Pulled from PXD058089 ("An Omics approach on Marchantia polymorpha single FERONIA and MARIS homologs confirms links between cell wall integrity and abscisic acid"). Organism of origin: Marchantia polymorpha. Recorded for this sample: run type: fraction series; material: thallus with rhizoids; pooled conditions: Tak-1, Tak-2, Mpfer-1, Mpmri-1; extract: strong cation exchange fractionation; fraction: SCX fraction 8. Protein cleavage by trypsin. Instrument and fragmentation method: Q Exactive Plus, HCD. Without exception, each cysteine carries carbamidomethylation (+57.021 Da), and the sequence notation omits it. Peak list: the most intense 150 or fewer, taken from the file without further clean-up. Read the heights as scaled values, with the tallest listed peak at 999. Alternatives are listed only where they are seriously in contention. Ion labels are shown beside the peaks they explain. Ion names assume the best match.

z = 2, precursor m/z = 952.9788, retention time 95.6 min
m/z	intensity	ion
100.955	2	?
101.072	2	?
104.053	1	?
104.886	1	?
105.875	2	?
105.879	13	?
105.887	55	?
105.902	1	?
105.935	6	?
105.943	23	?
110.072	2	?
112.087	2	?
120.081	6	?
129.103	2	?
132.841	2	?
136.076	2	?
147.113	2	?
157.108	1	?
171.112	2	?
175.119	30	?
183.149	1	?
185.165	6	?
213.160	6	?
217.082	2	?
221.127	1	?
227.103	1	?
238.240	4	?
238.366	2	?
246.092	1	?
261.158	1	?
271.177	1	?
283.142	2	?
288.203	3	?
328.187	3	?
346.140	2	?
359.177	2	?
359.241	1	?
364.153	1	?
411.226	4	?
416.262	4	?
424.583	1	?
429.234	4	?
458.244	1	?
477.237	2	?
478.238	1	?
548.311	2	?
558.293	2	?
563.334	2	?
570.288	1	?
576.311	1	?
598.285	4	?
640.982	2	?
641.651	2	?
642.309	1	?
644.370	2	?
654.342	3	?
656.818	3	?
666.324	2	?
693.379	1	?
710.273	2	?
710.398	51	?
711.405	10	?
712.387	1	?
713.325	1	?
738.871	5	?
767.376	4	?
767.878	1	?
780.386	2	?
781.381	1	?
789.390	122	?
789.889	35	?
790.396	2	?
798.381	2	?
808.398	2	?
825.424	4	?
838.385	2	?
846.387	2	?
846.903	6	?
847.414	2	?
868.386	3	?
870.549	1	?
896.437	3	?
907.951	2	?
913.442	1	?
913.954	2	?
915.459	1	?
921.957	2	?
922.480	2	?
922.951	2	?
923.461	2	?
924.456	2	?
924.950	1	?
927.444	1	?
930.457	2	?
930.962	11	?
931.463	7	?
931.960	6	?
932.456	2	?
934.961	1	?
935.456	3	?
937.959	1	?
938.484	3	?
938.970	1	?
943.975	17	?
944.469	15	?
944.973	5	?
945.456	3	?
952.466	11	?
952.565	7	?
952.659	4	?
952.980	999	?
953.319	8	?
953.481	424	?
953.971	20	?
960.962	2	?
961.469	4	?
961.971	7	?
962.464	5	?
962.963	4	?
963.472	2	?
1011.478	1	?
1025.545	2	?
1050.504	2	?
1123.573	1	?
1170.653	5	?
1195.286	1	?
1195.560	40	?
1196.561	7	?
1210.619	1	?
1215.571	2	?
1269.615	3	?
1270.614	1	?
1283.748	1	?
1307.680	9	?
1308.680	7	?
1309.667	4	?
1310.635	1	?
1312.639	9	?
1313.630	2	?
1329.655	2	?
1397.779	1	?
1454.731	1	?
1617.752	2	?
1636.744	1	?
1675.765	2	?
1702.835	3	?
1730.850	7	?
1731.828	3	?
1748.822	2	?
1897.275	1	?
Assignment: unassigned